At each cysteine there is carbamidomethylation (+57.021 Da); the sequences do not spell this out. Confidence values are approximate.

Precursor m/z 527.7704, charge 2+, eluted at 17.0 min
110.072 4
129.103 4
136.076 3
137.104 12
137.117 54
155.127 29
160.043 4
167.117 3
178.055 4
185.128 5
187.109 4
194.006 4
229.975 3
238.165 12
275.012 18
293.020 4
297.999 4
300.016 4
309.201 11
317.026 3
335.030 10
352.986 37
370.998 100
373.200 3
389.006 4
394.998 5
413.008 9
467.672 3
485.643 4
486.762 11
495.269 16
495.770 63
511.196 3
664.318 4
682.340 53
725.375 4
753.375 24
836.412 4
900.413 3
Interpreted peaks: 155.13 = y1; 373.20 = y3; 682.34 = b6; 753.38 = b7; 900.41 = b8; 137.12 = y1-H2O; 238.17 = y2-CH4SO; 309.20 = y3-CH4SO; 495.27 = y5-CH4SO; 836.41 = b8-CH4SO; 495.77 = parent-CH4SO++
Call: R(+10)LTDADAM(ox)K(+8) [35%]
Neutral mass: 1053.526 Da

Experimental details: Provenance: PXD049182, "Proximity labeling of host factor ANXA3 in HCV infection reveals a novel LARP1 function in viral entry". The study looks for host proteins near annexin A3 (ANXA3) in hepatitis C virus-infected hepatoma cells, using BioID2 proximity labeling with SILAC quantification. ANXA3-BioID2 or BioID2-only cells, HCV-infected or uninfected, were biotin-labeled. Sample conditions: organism: Homo sapiens; hepatitis C virus; strain: Huh7.5; material: cell lysate streptavidin pull-down; extract: biotinylated proteins, streptavidin enrichment, in-gel trypsin digest. Proteins were cut into peptides with trypsin. Acquisition details: instrument Q Exactive, fragmentation HCD.